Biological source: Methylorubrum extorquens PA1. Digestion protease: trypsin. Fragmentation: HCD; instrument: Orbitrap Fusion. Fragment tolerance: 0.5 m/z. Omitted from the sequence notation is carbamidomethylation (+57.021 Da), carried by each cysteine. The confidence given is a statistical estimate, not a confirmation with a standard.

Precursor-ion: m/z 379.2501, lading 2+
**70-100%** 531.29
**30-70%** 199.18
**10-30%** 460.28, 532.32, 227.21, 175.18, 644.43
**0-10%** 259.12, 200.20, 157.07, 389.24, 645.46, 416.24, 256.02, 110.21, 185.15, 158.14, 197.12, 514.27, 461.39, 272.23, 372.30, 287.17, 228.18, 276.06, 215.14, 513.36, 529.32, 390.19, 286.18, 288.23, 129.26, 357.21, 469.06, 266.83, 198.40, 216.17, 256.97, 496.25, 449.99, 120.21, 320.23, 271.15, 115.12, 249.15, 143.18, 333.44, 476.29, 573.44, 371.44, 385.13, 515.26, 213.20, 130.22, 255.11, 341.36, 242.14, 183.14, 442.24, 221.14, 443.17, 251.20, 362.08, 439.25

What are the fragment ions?
175.18 (y1), 276.06 (y2), 389.24 (y3), 460.28 (y4), 531.29 (y5), 644.43 (y6), 227.21 (b2), 157.07 (y1-H2O), 259.12 (y2-NH3), 372.30 (y3-NH3), 513.36 (y5-H2O), 514.27 (y5-NH3), 199.18 (a2), 461.39 (y4 isotope), 515.26 (y5-NH3 isotope), 532.32 (y5 isotope), 645.46 (y6 isotope)

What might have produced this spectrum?
LLAALTR (0.99)